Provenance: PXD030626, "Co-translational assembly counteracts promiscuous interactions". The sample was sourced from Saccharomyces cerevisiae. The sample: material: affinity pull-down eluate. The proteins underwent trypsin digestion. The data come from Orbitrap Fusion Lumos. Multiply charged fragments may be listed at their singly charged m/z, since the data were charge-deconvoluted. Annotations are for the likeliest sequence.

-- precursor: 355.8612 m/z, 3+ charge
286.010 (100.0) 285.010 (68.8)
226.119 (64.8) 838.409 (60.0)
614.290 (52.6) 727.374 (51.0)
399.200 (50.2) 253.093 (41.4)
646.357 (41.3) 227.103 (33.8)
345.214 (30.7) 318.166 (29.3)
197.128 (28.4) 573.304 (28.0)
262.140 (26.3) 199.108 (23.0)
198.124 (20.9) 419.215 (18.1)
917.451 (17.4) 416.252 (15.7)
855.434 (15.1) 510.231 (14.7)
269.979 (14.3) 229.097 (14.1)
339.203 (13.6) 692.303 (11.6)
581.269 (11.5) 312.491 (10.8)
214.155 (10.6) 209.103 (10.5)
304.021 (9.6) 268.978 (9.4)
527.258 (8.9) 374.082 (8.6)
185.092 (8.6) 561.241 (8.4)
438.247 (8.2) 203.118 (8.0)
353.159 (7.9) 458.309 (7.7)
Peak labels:
  262.140 y2
  318.166 y8+++
  339.203 b3
  353.159 internal SQH
  399.200 y3
  419.215 y7-H2O++
  510.231 y4-NH3
  527.258 y4
  614.290 y5
  727.374 y6
  838.409 y7-NH3
  855.434 y7
Best hit: LPQLSQHDK
Reliability: 99%
Alternatives: none
Explained intensity: 34%
Bond coverage: 7 of 8
Protein match: Protein phosphatase PP2A regulatory subunit B (CDC55, Q00362)
Position in protein: 161-169
Neutral mass: 1064.562 Da
Stretches of unproven order: D8-K9